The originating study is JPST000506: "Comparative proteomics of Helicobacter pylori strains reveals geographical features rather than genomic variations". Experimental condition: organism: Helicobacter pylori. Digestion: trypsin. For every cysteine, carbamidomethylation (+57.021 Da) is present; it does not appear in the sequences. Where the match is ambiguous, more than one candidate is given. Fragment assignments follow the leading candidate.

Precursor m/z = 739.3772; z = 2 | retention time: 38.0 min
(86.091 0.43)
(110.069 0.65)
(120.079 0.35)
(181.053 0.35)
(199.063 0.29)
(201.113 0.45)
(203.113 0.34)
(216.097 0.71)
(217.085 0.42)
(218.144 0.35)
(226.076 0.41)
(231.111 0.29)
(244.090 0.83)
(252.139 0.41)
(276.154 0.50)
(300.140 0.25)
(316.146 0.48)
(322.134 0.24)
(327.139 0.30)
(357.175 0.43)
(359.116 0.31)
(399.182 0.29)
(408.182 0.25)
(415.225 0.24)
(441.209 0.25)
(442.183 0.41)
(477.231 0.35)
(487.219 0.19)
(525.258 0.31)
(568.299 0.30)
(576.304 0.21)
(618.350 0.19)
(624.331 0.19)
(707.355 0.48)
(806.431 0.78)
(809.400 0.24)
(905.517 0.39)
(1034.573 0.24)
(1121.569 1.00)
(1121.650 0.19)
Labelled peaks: {"y5": 477.231, "y6 +V": 576.304, "y7 +M": 707.355, "y8 +V": 806.431, "y9 +V": 905.517, "y11 +SE": 1121.569, "b2 +NE": 244.090, "b3 +I": 357.175, "b2-H2O": 226.076, "a2": 216.097, "int. SEV": 316.146, "int. SEVV": 415.225}
Candidates, best first:
#1 NEISEVVMVGGSTR - near certain, 99%
PTMs: none
Mass error: +10.6 ppm
Share of listed intensity explained: 41%
Backbone bonds with an ion: 7 of 13
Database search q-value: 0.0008
Taxon: Helicobacter pylori
Order not fixed by the main ion series: N1-E2, S4-E5, G10-R14